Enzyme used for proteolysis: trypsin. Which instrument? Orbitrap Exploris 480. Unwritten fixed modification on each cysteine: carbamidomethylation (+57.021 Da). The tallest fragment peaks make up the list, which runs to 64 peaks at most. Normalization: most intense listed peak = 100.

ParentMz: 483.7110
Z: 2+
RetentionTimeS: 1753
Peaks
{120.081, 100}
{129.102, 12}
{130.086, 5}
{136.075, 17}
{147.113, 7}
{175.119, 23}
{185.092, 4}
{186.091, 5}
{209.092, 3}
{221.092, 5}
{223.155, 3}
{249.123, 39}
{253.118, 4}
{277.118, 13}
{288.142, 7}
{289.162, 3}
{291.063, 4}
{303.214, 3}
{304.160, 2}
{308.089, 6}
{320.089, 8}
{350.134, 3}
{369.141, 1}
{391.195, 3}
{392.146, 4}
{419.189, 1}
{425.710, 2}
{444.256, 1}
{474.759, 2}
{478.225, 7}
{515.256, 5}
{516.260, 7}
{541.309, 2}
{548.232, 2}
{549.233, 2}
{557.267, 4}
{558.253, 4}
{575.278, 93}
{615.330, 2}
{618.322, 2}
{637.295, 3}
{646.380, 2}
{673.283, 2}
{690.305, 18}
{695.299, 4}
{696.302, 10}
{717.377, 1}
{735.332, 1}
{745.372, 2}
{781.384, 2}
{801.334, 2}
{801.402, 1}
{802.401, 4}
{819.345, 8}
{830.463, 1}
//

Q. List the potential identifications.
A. FEDPSSER
Match probability: 0.99

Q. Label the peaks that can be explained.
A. immonium F (120.081), y1 (175.119), internal PS (185.092), a2 (249.123), b2 (277.118), y5^2 (288.142), y2 (304.160), y3 (391.195), b3 (392.146), y4 (478.225), y5-H2O (557.267), y5-NH3 (558.253), y5 (575.278), y6-NH3 (673.283), y6 (690.305), y7-H2O (801.334), y7 (819.345)